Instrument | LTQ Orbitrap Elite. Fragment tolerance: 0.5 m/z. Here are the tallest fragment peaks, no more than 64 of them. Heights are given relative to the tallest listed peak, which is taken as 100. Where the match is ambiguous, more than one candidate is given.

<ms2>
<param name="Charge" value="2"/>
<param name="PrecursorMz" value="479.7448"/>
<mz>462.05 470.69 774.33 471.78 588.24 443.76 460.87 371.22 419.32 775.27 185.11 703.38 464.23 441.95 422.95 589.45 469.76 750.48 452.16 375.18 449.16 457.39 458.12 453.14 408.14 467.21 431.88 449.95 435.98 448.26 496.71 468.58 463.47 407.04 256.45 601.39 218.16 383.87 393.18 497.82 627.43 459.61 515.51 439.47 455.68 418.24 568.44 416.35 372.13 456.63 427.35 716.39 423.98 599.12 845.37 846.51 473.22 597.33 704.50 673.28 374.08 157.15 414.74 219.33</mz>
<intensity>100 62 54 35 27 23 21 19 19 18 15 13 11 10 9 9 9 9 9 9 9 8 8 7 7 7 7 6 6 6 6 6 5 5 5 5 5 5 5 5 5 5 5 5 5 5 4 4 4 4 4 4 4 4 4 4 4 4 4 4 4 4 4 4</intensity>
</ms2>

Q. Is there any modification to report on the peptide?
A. Yes. Modification list: phosphorylation on T6.

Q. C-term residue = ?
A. Arginine, i.e. R.

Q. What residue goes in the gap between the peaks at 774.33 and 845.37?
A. Gap 71.04: alanine (A), residue mass 71.04.

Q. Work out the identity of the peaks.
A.
  703.38 y5
  774.33 y6
  845.37 y7
  185.11 b2
  393.18 b4
  371.22 y3-H3PO4
  452.16 y3-NH3
  375.18 b4-H2O
  470.69 p-H2O^2
  372.13 y3-H3PO4 iso1
  704.50 y5 iso1
  775.27 y6 iso1

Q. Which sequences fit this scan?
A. LAAHPT(+79.97)LR 90%

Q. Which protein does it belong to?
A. Sorting nexin-32 (Snx32, Q80ZJ7), residues 146 to 153.